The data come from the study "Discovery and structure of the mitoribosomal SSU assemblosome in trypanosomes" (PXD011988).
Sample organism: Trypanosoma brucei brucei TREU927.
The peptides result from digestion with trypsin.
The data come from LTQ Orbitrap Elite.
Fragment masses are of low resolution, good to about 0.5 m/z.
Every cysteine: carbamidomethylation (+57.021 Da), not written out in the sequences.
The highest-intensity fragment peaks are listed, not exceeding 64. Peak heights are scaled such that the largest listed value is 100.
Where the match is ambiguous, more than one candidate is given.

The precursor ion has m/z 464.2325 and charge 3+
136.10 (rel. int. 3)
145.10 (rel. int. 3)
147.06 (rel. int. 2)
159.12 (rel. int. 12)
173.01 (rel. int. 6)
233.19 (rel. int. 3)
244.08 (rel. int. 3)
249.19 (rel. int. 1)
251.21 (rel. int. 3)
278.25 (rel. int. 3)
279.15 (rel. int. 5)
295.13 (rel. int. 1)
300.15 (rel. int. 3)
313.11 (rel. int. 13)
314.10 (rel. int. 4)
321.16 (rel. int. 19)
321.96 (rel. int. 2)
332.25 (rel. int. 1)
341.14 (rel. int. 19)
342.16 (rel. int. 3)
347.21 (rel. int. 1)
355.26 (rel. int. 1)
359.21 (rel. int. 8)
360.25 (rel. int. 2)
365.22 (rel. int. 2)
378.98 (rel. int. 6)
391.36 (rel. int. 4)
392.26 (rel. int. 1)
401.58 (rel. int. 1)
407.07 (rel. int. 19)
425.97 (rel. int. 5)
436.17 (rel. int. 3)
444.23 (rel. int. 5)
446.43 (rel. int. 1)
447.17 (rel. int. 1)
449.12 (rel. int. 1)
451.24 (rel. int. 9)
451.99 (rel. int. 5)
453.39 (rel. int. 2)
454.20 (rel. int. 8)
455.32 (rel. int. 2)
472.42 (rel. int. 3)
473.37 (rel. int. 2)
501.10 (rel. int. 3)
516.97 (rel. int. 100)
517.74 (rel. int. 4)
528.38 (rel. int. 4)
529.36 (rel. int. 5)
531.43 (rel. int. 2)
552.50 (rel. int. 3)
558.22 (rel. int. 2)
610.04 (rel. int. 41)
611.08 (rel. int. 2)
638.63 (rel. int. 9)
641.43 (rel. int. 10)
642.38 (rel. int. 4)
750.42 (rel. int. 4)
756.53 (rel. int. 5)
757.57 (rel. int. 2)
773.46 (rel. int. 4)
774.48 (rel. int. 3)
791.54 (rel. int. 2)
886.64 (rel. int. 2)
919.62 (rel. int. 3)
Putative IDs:
1) N[Deamidated]GWLYDLHLMK - 95%
PTMs: deamidation on N1 | Chemical formula: C65H95N15O17S | Error: +0.4 ppm | Matched intensity: 73% | Bond coverage: 9 of 10 | Species: Trypanosoma brucei | Neutral mass: 1389.676 Da | Residues the ladder does not order: M10-K11
Matched peaks: 516.97 [y8^2+] | 610.04 [y9^2+] | 341.14 [b3-H2O] | 321.16 [y5^2+] | 407.07 [y9^3+] | 159.12 [immonium W] | 641.43 [y5] | 638.63 [y10^2+] | 451.24 [y7-H2O^2+] | 359.21 [b3] | 454.20 [b4-H2O] | 378.98 [y6^2+] | 756.53 [y6] | 642.38 [y5 iso1] | 391.36 [y3] | 750.42 [b6] | 528.38 [y4] | 278.25 [y2] | 472.42 [b4] | 136.10 [immonium Y] | 145.10 [a2] | 919.62 [y7] | 360.25 [b3 iso1] | 455.32 [b4-H2O iso1] | 757.57 [y6 iso1] | 392.26 [y3 iso1]